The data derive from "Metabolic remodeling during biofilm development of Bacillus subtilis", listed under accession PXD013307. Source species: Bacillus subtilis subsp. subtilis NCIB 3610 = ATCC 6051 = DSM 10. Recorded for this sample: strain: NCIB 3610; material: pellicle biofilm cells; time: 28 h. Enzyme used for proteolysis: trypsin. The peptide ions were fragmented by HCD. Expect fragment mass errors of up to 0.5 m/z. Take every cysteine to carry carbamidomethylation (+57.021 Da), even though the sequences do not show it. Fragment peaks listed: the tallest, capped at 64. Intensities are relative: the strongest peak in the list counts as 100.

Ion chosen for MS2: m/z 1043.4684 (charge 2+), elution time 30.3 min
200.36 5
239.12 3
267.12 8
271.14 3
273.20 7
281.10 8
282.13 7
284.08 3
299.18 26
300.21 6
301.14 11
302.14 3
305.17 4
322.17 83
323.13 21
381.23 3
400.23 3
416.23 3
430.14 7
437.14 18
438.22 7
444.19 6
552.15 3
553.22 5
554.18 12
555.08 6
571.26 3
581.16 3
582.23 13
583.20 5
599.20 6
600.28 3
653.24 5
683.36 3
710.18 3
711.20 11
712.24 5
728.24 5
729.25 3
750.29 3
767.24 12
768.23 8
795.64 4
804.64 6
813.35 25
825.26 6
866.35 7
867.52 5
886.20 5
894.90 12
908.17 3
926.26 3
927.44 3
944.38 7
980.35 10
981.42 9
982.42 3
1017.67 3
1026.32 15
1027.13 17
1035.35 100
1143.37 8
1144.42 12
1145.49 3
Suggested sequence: QAVYHENTYNVNTDDFR, probability 0.99
Mods: none; Formula: C90H128N26O32; Calculated mass: 2084.9188 Da; Bonds covered: 12 of 16; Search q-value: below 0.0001; Protein: FMN reductase (NADPH) (nfrA1, P39605); Protein's organism: Bacillus subtilis; Precursor neutral mass: 2084.922 Da
Fragment annotation: {"a3": 271.14, "b3-H2O": 281.10, "b3": 299.18, "y2-NH3": 305.17, "y2": 322.17, "y3": 437.14, "y3+i": 438.22, "b4-H2O": 444.19, "y4": 552.15, "b9²⁺": 554.18, "a5": 571.26, "b5-H2O": 581.16, "b5-NH3": 582.23, "b5-NH3+i": 583.20, "b5": 599.20, "b5+i": 600.28, "y5": 653.24, "b6-H2O": 710.18, "b6-NH3": 711.20, "b6-NH3+i": 712.24, "b6": 728.24, "b6+i": 729.25, "y6-NH3": 750.29, "y6": 767.24, "y13²⁺": 813.35, "b7-NH3": 825.26, "y7": 866.35, "b8-NH3": 926.26, "y8": 980.35, "p-NH3²⁺": 1035.35, "y9": 1143.37}